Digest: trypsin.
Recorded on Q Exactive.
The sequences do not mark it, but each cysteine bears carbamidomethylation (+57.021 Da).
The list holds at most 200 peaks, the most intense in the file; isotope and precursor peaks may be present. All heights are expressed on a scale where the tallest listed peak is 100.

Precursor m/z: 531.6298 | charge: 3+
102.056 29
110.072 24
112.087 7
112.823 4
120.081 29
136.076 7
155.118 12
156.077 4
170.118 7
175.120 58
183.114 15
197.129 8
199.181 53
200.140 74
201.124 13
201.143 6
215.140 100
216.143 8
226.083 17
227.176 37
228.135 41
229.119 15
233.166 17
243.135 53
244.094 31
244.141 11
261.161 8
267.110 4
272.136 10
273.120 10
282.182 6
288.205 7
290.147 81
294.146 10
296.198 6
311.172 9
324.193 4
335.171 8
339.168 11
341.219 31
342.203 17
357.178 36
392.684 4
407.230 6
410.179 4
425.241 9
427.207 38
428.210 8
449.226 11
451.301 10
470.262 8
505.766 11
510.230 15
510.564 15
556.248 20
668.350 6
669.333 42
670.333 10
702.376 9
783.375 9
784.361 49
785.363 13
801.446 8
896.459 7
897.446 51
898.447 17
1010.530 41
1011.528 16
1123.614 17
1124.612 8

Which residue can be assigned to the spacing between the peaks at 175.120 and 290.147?
The step is 115.027; asparagine (N) with deamidation has residue mass 115.027 and matches it.

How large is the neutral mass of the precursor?
The neutral mass is 1591.868 Da, from (m/z − 1.00728) × 3.

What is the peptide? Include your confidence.
1. LENLLLLDLQ[+0.9840]HN[+0.9840]R (99%)

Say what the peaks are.
102.056  imm E
110.072  imm H
112.087  imm R-17
175.120  y1
199.181  LL-28 internal
200.140  NL-28 internal
201.124  LD-28 internal
201.143  NL-28 internal isotope
215.140  a2
216.143  a2 isotope
226.083  EN-18 internal
227.176  LL internal
228.135  NL internal
229.119  LD internal
243.135  b2
244.094  EN internal
267.110  Q[+0.9840]H internal
272.136  y2-18
273.120  y2-17
290.147  y2
335.171  y5^2
339.168  b3-18
341.219  NLL internal
342.203  LLD internal
357.178  b3
392.684  y6^2
410.179  y3-17
427.207  y3
428.210  y3 isotope
449.226  y7^2
470.262  b4
505.766  y8^2
556.248  y4
669.333  y5
670.333  y5 isotope
784.361  y6
785.363  y6 isotope
897.446  y7
898.447  y7 isotope
1010.530  y8
1011.528  y8 isotope
1123.614  y9
1124.612  y9 isotope

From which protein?
Prolargin (PRELP, P51888), residues 194 to 206.